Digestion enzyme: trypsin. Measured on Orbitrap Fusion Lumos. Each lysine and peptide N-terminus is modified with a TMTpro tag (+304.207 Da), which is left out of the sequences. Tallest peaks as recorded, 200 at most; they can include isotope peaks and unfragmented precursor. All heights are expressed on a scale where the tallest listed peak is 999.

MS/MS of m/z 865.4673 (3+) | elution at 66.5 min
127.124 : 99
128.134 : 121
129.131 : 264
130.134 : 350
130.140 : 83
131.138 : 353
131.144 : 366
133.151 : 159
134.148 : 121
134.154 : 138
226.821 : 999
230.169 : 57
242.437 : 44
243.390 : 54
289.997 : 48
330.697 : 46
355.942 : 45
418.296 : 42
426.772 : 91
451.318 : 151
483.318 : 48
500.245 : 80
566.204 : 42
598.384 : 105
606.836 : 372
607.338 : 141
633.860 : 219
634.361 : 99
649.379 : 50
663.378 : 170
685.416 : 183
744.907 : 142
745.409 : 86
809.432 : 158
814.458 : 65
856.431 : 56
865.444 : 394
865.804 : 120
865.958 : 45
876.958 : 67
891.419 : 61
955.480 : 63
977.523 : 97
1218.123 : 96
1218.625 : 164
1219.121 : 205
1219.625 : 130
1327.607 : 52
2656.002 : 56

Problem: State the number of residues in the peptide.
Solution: 14 amino acid residues.

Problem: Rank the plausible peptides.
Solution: KN(deam)GSTDIYEYESFK, probability 98%

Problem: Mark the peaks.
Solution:
127.124 → reporter ion
128.134 → reporter ion
129.131 → reporter ion
130.134 → reporter ion
130.140 → reporter ion
131.138 → reporter ion
131.144 → reporter ion
133.151 → reporter ion
134.148 → reporter ion
134.154 → reporter ion
426.772 → b2++
451.318 → y1+
598.384 → y2+
606.836 → b6++
607.338 → b6++ 13C
663.378 → b7++
685.416 → y3+
744.907 → b8++
745.409 → b8++ 13C
809.432 → b9++
814.458 → y4+
955.480 → b11++
977.523 → y5+

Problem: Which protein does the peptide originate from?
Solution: Lipoprotein (Bd3489, Q6MHQ1), residues 168 to 181.

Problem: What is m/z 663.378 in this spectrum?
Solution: m/z 663.378 is labelled b7++, which refers to the first 7 residues (KNGSTDI), charge 2+.